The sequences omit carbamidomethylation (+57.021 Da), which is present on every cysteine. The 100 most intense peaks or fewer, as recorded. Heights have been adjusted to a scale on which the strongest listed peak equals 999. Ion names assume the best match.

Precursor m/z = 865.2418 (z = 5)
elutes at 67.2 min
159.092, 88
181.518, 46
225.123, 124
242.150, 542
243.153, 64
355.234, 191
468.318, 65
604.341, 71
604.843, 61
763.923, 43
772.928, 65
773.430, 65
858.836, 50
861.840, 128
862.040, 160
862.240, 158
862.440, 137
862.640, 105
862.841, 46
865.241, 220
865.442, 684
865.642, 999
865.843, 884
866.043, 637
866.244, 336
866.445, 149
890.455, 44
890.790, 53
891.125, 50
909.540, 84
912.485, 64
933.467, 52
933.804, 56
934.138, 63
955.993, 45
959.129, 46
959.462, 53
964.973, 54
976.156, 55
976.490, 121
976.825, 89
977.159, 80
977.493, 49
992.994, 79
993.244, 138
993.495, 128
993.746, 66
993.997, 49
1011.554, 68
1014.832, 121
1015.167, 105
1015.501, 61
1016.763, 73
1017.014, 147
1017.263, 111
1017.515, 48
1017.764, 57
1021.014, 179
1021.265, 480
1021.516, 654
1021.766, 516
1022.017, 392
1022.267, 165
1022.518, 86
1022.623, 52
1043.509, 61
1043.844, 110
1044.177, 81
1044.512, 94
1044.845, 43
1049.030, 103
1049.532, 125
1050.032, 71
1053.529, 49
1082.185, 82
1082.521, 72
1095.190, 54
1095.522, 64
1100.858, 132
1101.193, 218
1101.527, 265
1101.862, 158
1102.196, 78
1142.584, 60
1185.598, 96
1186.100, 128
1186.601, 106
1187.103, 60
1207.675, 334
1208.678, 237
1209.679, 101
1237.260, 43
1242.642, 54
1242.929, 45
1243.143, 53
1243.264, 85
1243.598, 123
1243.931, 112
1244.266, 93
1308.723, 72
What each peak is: y8 = 912.485, y9 = 1011.554, y11 = 1207.675, y11^2 = 604.341, y12 = 1308.723, y14^2 = 772.928, y17^2 = 955.993, y18^2 = 1049.030, y21^2 = 1185.598, y23^3 = 890.455, y24^3 = 933.467, y26^3 = 976.156, y28^3 = 1043.509, y30^3 = 1100.858, y34^3 = 1242.929, b2 = 242.150, b3 = 355.234, b4 = 468.318, b8 = 909.540, b9 = 1022.623, y14-H2O^2 = 763.923, b2-NH3 = 225.123, prec-NH3^5 = 861.840, prec^5 = 865.241, imm. W = 159.092, b2 iso1 = 243.153, y11^2 iso1 = 604.843, y14^2 iso1 = 773.430, prec-NH3^5 iso1 = 862.040, prec-NH3^5 iso2 = 862.240, prec-NH3^5 iso3 = 862.440, prec^5 iso1 = 865.442, prec^5 iso2 = 865.642, prec^5 iso3 = 865.843, y23^3 iso1 = 890.790, y23^3 iso2 = 891.125, y24^3 iso1 = 933.804, y24^3 iso2 = 934.138, y26^3 iso1 = 976.490, y26^3 iso2 = 976.825, y26^3 iso3 = 977.159, y28^3 iso1 = 1043.844, y28^3 iso2 = 1044.177, y28^3 iso3 = 1044.512, y18^2 iso1 = 1049.532, y18^2 iso2 = 1050.032, y30^3 iso1 = 1101.193, y30^3 iso2 = 1101.527, y30^3 iso3 = 1101.862, y21^2 iso1 = 1186.100, y21^2 iso2 = 1186.601, y21^2 iso3 = 1187.103, y11 iso1 = 1208.678, y11 iso2 = 1209.679, y34^3 iso1 = 1243.264, y34^3 iso2 = 1243.598, y34^3 iso3 = 1243.931
Candidate sequences:
1. LQLLKPESLGDSDGAEWLSSVWHNDVHTPVVSTFLMSVK | confident, 99%
Mods: none | Precursor mass error: -0.1 ppm | Explained intensity: 59% | Backbone bonds with an ion: 18 of 38 | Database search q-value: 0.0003 | Protein match: Dynein-1-beta heavy chain, flagellar inner arm I1 complex (DHC10, Q9MBF8) | Location: 26-64 | Neutral mass: 4321.173 Da

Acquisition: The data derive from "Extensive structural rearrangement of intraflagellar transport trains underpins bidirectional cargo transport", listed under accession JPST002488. This sample is of Chlamydomonas reinhardtii origin. Deciliated cilia cross-linked in situ with 1 mM DSSO, acetone precipitated, reduced, alkylated, digested with trypsin/LysC, C18 desalted, fractionated by Superdex 30 size exclusion chromatography; Orbitrap Eclipse LC-MS with FAIMS at several compensation voltages. Sample conditions: strain: CC-4422 (dhc1b-3, mt+); genotype: dhc1b-3 temperature-sensitive dynein-2 heavy chain mutant; material: cilia; treatment: 34 °C for 10 hours, in situ DSSO cross-linking; medium: Tris-acetate-phosphate (TAP); extract: DSSO cross-linked peptides, size exclusion chromatography fraction; fraction: SEC B2. The sample was digested using trypsin. Instrument: Orbitrap Eclipse.